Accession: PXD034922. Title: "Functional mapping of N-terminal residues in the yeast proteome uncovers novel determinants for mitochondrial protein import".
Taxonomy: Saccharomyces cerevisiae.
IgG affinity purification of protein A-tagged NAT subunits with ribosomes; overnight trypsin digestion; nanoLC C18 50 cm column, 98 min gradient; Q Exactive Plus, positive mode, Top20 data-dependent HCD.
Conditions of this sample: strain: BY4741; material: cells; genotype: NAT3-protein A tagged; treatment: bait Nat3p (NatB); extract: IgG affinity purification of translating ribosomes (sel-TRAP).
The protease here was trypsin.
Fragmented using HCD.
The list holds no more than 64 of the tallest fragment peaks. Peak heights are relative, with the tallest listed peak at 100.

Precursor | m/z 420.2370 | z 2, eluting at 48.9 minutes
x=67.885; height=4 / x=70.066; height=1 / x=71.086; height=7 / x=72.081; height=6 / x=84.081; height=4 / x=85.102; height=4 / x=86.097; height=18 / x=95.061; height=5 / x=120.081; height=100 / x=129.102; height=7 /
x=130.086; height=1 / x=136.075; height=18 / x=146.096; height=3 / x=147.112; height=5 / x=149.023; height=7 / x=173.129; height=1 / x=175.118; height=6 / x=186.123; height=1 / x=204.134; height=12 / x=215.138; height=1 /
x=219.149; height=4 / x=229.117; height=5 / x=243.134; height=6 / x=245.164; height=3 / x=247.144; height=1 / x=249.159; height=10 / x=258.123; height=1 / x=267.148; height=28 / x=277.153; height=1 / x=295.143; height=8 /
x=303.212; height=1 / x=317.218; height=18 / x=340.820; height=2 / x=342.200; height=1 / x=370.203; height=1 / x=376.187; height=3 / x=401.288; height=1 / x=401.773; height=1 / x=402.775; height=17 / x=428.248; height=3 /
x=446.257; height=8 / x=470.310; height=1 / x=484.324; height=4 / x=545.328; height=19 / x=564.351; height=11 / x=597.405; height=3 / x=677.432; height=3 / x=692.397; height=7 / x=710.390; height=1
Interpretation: FFVELGK
Conf.: 99%
PTMs: none
Matched intensity: 69%
From protein: N-terminal acetyltransferase B complex subunit MDM20 (MDM20, Q12387)
Organism: Saccharomyces cerevisiae
Termini: one end was not made by the enzyme
Explained peaks:
x=67.885; height=4; label=n/a / x=70.066; height=1; label=n/a / x=71.086; height=7; label=n/a / x=72.081; height=6; label=immonium V / x=84.081; height=4; label=immonium K-NH3 / x=85.102; height=4; label=n/a / x=86.097; height=18; label=immonium L/I / x=95.061; height=5; label=n/a / x=120.081; height=100; label=immonium F / x=129.102; height=7; label=y1-H2O /
x=130.086; height=1; label=y1-NH3 / x=136.075; height=18; label=n/a / x=146.096; height=3; label=n/a / x=147.112; height=5; label=y1 / x=149.023; height=7; label=n/a / x=173.129; height=1; label=n/a / x=175.118; height=6; label=n/a / x=186.123; height=1; label=y2-H2O / x=204.134; height=12; label=y2 / x=215.138; height=1; label=internal EL-CO /
x=219.149; height=4; label=internal FV-CO / x=229.117; height=5; label=internal VE / x=243.134; height=6; label=internal EL / x=245.164; height=3; label=n/a / x=247.144; height=1; label=internal FV / x=249.159; height=10; label=n/a / x=258.123; height=1; label=n/a / x=267.148; height=28; label=a2 / x=277.153; height=1; label=n/a / x=295.143; height=8; label=b2 /
x=303.212; height=1; label=n/a / x=317.218; height=18; label=y3 / x=340.820; height=2; label=n/a / x=342.200; height=1; label=internal VEL / x=370.203; height=1; label=n/a / x=376.187; height=3; label=internal FVE / x=401.288; height=1; label=n/a / x=401.773; height=1; label=n/a / x=402.775; height=17; label=n/a / x=428.248; height=3; label=y4-H2O /
x=446.257; height=8; label=y4 / x=470.310; height=1; label=n/a / x=484.324; height=4; label=n/a / x=545.328; height=19; label=y5 / x=564.351; height=11; label=n/a / x=597.405; height=3; label=n/a / x=677.432; height=3; label=n/a / x=692.397; height=7; label=y6 / x=710.390; height=1; label=n/a